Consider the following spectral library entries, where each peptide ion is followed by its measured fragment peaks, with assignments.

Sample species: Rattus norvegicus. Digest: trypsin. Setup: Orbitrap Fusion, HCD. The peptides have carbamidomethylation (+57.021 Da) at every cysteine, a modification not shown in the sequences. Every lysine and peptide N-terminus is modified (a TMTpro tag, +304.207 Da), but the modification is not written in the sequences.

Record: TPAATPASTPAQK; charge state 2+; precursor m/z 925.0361
136.062 3
141.102 3 internal PA-CO
152.057 6
169.097 5 internal PA
173.498 6
173.502 3
230.170 19
232.177 5
233.180 7
238.118 3
240.134 6 internal PAA
248.194 3
297.155 4 internal PAQ
305.214 22 cleaved tag
323.171 5
339.166 5
341.182 9 internal PAAT
357.177 3 internal TPAS
362.236 22
362.272 6
378.267 18 a1
388.251 5
388.288 5
405.259 3
406.262 100 b1
451.320 29 y1
463.283 3
546.356 5 a3
562.351 5 y2-NH3
574.352 20 b3
579.378 18 y2
592.325 7
617.393 5 a4
638.872 4
645.388 31 b4
647.367 6
650.415 4 y3
693.373 5
702.409 5
718.440 4 a5
728.426 7 b5-H2O
730.440 3 y4-NH3
746.436 34 b5
747.467 80 y4
760.451 3
794.421 5
848.514 12 y5
861.499 9
907.503 3
914.525 4 b7
916.029 5 prec-H2O²⁺
935.547 11 y6
943.499 3
1001.557 4 b8
1084.594 5 b9-H2O
1102.606 4 b9
1103.635 37 y8
1204.682 5 y9
1275.721 3 y10
1443.811 11 y12
1688.926 4
1691.938 3
1692.939 4
1693.946 6
Certainty: high